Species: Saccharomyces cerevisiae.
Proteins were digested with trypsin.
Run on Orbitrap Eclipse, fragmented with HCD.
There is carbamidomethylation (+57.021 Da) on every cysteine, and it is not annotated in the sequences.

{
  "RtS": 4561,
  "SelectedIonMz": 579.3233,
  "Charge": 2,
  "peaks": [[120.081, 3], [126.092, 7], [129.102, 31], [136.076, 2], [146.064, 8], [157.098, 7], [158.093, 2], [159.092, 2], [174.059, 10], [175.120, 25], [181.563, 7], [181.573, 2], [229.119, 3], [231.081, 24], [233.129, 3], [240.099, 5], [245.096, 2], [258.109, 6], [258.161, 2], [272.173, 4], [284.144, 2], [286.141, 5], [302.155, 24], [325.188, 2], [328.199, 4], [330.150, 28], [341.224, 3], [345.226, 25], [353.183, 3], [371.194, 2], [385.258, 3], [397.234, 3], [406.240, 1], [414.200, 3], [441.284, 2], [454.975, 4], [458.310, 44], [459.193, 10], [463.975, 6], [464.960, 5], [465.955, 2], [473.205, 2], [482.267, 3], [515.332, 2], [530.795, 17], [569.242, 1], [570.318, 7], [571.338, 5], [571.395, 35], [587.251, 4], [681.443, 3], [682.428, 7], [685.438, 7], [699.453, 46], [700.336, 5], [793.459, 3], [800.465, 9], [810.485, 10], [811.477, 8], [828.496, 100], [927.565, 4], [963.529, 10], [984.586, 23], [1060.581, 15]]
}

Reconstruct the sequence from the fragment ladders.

A neutral mass of 1156.632 Da follows from the precursor at m/z 579.3233 with charge 2+.

y ions: C-terminus first, starting mass water plus a proton (19.018):
y1 175.120: +156.102 = R
y? 345.226: +170.106 = a gap that may be A + V, or G + L/I (this step gives no order)
y? 458.310: +113.084 = L/I
y? 571.395: +113.085 = L/I
y? 699.453: +128.058 = Q
y? 828.496: +129.043 = E
y? 927.565: +99.069 = V
y? 984.586: +57.021 = G
MH+ minus the last y ion: 173.05 = M with the terminal +42.01

b series, N-terminal end first, starting from the mass of a proton (1.007):
b1 174.059: +173.052 = M with the terminal +42.01
b2 231.081: +57.022 = G
b3 330.150: +99.069 = V
b4 459.193: +129.043 = E
b5 587.251: +128.058 = Q
b6 700.336: +113.085 = L/I
Subtract the last b ion from the whole peptide (MH+, less water): 439.29 = an unassigned stretch

Sequence with mass gaps: (ac)-MGVEQLL{170.106}R. Each L may be isoleucine.

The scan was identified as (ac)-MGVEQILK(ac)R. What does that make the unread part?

The gap of 170.106 is K(ac), calculated 170.106.
Peptide mass: 1156.627 Da (calculated).

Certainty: 99%
Annotation: 175.12: y1+, 345.23: y2+, 458.31: y3+, 571.40: y4+, 699.45: y5+, 828.50: y6+, 927.57: y7+, 984.59: y8+, 174.06: b1+, 231.08: b2+, 330.15: b3+, 459.19: b4+, 587.25: b5+, 700.34: b6+, 158.09: y1-NH3+, 328.20: y2-NH3+, 441.28: y3-NH3+, 682.43: y5-NH3+, 810.49: y6-H2O+, 811.48: y6-NH3+, 406.24: y6-NH3++, 569.24: b5-H2O+, 146.06: a1+, 302.16: a3+, 570.32: parent-H2O++, 129.10: int(GV-CO), 157.10: int(GV), 229.12: int(VE), 240.10: int(EQ-H2O), 258.11: int(EQ), 286.14: int(GVE), 353.18: int(EQI-H2O), 371.19: int(EQI), 414.20: int(GVEQ), 126.09: immonium K(ac)-NH3